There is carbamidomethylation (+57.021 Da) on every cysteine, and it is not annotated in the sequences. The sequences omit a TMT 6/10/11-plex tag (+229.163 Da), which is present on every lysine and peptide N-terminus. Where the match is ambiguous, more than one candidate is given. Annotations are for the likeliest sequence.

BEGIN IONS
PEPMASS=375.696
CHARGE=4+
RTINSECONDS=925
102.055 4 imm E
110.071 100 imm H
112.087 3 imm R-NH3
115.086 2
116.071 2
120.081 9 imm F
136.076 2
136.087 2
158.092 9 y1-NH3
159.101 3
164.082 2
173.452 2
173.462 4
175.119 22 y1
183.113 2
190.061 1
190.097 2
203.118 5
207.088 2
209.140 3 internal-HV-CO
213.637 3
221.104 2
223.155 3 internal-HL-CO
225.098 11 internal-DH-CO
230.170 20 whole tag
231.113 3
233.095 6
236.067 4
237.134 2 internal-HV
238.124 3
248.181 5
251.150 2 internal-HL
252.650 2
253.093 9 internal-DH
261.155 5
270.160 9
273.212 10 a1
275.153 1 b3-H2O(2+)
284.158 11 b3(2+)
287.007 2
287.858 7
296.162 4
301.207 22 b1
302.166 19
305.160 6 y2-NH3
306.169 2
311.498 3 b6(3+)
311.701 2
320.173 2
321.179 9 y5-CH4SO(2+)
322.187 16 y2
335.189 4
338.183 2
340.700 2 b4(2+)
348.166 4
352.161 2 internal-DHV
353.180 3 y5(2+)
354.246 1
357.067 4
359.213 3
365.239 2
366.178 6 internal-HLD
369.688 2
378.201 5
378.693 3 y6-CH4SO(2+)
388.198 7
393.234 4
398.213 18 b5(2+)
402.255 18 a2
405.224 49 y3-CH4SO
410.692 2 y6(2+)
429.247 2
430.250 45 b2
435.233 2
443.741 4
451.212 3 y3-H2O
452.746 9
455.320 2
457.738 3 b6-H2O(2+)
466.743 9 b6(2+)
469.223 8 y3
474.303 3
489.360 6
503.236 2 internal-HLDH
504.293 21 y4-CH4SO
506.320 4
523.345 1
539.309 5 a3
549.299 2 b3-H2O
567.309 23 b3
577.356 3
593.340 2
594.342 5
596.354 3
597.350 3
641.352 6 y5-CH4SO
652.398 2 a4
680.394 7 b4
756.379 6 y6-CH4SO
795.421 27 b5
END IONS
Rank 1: AEHLDHVM[Oxidation]FR [very strong, 99%]
Elemental formula: C63[13C]4H103N18[15N]O18S | Theoretical neutral mass: 1498.7554 Da | Intensity explained: 73% | Bond coverage: 9 of 9 | Organism: Homo sapiens

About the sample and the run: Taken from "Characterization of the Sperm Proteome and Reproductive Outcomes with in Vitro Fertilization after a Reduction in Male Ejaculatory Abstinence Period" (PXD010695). The sample was obtained from Homo sapiens. Experimental condition: material: sperm from semen; clinical group: normal. Protein digestion was performed with trypsin. Instrument and fragmentation method: Orbitrap Fusion, HCD.